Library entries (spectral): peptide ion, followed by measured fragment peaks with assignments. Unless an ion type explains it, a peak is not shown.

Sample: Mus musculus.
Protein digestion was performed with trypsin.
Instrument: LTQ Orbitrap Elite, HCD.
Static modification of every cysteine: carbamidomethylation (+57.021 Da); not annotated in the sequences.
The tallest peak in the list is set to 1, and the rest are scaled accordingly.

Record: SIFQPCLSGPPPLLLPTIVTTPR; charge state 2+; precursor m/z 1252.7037
120.080=0.218 [Imm-F]
173.128=0.163 [a2]
175.118=0.166 [y1]
201.123=0.207 [b2]
258.091=0.290 [int PC]
272.171=0.180 [y2]
276.134=0.322 [int FQ]
348.192=0.135 [b3]
371.175=0.292 [int PCL]
458.208=0.180 [int PCLS]
474.265=0.109 [y4]
476.249=0.102 [b4]
515.229=0.103 [int PCLSG]
573.332=0.220 [y5]
709.444=0.168 [y13^2]
757.966=0.395 [y14^2]
884.518=0.989 [y8]
997.601=0.358 [y9]
1015.078=0.637 [y19^2]
1070.086=0.104 [y20-H2O^2]
1110.669=0.133 [y10]
1244.168=0.123 [parent-NH3^2]
1320.804=0.226 [y12]
1417.863=0.436 [y13]
1514.923=1.000 [y14]
1571.946=0.721 [y15]
1658.973=0.679 [y16]
1772.036=0.153 [y17]
Estimated confidence: 99%

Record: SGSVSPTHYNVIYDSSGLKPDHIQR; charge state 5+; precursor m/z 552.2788
136.076=0.557 [Imm-Y]
145.061=0.523 [b2]
159.113=0.484 [int SV-CO]
175.119=0.270 [y1]
187.108=0.168 [int SV]
214.082=0.240 [b3-H2O]
232.093=0.202 [b3]
251.150=0.158 [int HI]
447.250=0.171 [y7^2]
532.304=0.142 [y9^2]
575.820=0.258 [y10^2]
619.336=0.482 [y11^2]
676.849=0.473 [y12^2]
712.341=0.156 [int PTHYNV]
749.377=0.164 [y13-H2O^2]
758.381=0.832 [y13^2]
765.399=1.000 [y6]
809.739=0.125 [y21^3]
814.922=0.167 [y14^2]
893.495=0.150 [y7]
Estimated confidence: 99%

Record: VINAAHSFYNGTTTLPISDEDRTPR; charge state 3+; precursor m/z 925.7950
185.165=0.357 [a2]
186.087=0.095 [int NA]
209.104=0.084 [int AH]
213.159=0.190 [b2]
225.098=0.087 [int HS]
257.124=0.108 [int NAA]
265.164=0.333 [y4^2]
327.203=0.292 [b3]
356.194=0.093 [y3-NH3]
387.199=0.185 [y6^2]
398.240=0.198 [b4]
529.321=0.220 [y4]
578.344=0.097 [a6]
593.297=0.235 [y10^2]
606.335=0.134 [b6]
693.369=0.102 [b7]
773.386=0.119 [y6]
829.921=0.186 [y15^2]
855.077=0.117 [y23^3]
886.940=0.191 [y16^2]
920.123=0.182 [parent-NH3^3]
968.474=0.278 [y17^2]
1042.009=0.391 [y18^2]
1076.525=0.118 [y19-H2O^2]
1085.524=1.000 [y19^2]
1145.043=0.109 [y20-H2O^2]
1145.541=0.207 [y20-NH3^2]
1154.054=0.564 [y20^2]
1167.571=0.117 [y10-H2O]
1168.561=0.286 [y10-NH3]
1185.583=0.126 [y10]
1189.571=0.359 [y21^2]
1225.083=0.099 [y22^2]
1273.604=0.085 [y23-NH3^2]
1282.109=0.226 [y23^2]
Estimated confidence: 99%

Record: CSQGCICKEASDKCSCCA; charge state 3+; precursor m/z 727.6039
133.043=1.000 [a1]
218.060=0.138 [int GC]
220.075=0.648 [a2]
232.075=0.212 [y2-H2O]
248.070=0.543 [b2]
250.085=0.671 [y2]
289.133=0.353 [int CK]
358.117=0.288 [b3-H2O]
376.129=0.215 [b3]
408.101=0.134 [int CSC]
410.116=0.177 [y3]
433.150=0.186 [b4]
562.225=0.207 [b9^2]
738.267=0.234 [y12^2]
785.275=0.172 [y6]
842.829=0.103 [b14^2]
900.303=0.214 [y7]
903.339=0.496 [y15^2]
958.361=0.170 [y16-H2O^2]
958.856=0.275 [y16-NH3^2]
967.366=0.153 [y16^2]
987.332=0.499 [y8]
1010.881=0.207 [y17^2]
1058.367=0.325 [y9]
1169.402=0.101 [y10-H2O]
1187.407=0.214 [y10]
1315.510=0.119 [y11]
1475.540=0.118 [y12]
Estimated confidence: 99%